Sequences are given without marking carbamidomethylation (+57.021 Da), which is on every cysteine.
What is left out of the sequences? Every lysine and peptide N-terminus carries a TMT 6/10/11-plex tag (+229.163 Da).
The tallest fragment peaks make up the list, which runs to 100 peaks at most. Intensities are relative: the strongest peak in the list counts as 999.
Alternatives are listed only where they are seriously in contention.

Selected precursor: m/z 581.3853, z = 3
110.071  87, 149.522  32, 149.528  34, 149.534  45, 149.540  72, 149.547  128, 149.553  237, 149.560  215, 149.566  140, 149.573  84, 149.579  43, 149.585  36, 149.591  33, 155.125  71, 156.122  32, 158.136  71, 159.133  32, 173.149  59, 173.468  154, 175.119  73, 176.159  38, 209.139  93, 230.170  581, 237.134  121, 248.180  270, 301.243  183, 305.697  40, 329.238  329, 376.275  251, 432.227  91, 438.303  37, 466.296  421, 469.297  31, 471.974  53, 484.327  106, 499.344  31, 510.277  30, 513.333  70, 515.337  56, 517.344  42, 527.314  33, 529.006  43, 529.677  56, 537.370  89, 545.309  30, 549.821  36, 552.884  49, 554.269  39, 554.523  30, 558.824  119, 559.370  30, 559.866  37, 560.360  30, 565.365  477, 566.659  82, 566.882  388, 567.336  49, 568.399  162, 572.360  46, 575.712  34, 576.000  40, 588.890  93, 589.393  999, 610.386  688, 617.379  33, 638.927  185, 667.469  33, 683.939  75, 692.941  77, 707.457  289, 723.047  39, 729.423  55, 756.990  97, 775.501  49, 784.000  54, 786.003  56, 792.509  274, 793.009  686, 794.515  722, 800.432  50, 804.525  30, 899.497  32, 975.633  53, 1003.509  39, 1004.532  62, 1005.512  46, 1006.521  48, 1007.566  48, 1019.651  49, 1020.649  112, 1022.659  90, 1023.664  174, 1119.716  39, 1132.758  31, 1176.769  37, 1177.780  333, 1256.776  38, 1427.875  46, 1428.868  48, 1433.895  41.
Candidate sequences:
1) VHVPLKPHK, probability 0.99
Chemical formula: C74[13C]12H143N18[15N]3O16 | Precursor mass error: +0.3 ppm | Bond coverage: 7 of 8 | Protein match: C2H2-type domain-containing protein (CTHT_0025430, G0S5Z1) | Protein's organism: Chaetomium thermophilum | Measured neutral mass: 1741.134 Da
Fragment matches: [(110.071, "immonium H"), (209.139, "int. HV-CO"), (230.170, "tag ion"), (237.134, "int. HV"), (301.243, "a(1)"), (305.697, "y(3)(2+)"), (329.238, "b(1)"), (376.275, "y(1)"), (438.303, "a(2)"), (466.296, "b(2)"), (471.974, "y(8)(3+)"), (484.327, "y(4)(2+)"), (513.333, "y(2)"), (537.370, "a(3)"), (565.365, "b(3)"), (566.882, "b(6)(2+)"), (568.399, "int. PLK"), (575.712, "precursor-NH3(3+)"), (589.393, "y(6)(2+)"), (610.386, "y(3)"), (638.927, "y(7)(2+)"), (667.469, "int. VPLK"), (683.939, "b(8)(2+)"), (707.457, "y(8)(2+)"), (775.501, "b(5)"), (1132.758, "b(6)"), (1177.780, "y(6)")]

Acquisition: The sample analysed here came from Thermochaetoides thermophila. Conditions of this sample: strain: CGMCC 3.17990; material: mycelium; medium: CCM medium; time: 3 days growth; temperature: 30, 50 and 55 °C mixed in one TMT set; fraction: 17. Enzymatic digestion was performed using trypsin. Acquisition: HCD on Q Exactive Plus.